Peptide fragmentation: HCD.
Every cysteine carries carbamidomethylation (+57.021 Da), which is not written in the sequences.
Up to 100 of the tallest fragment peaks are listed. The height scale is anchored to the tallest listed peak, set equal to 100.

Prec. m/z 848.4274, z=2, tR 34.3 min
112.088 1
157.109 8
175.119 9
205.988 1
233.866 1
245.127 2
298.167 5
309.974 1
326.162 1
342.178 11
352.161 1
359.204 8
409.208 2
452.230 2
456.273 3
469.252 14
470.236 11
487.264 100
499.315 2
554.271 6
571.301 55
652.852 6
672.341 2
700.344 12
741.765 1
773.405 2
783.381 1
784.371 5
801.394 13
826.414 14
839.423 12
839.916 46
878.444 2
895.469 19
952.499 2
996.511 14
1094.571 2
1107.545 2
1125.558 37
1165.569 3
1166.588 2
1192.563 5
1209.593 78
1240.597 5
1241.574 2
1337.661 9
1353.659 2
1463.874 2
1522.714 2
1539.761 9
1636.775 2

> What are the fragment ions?
175.12 = y1, 359.20 = y3, 487.26 = y4, 895.47 = y8, 996.51 = y9, 1125.56 = y10, 1240.60 = y11, 1353.66 = y12, 1539.76 = y13, 456.27 = b3, 571.30 = b4, 700.34 = b5, 801.39 = b6, 1094.57 = b9, 1209.59 = b10, 1337.66 = b11, 157.11 = y1-H2O, 245.13 = y2-NH3, 342.18 = y3-NH3, 469.25 = y4-H2O, 470.24 = y4-NH3, 878.44 = y8-NH3, 1107.55 = y10-H2O, 1522.71 = y13-NH3, 326.16 = b2-NH3, 554.27 = b4-NH3, 783.38 = b6-H2O, 784.37 = b6-NH3, 1192.56 = b10-NH3, 839.42 = precursor-H2O^2, 839.92 = precursor-NH3^2, 409.21 = internal PPVD, 112.09 = imm R-NH3

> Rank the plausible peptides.
RWIDETPPVDQPSR, 99%

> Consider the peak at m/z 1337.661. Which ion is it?
m/z 1337.661, ion b11, the first 11 residues (RWIDETPPVDQ), charge 1+.

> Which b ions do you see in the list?
b3, b4, b5, b6, b9, b10 and b11.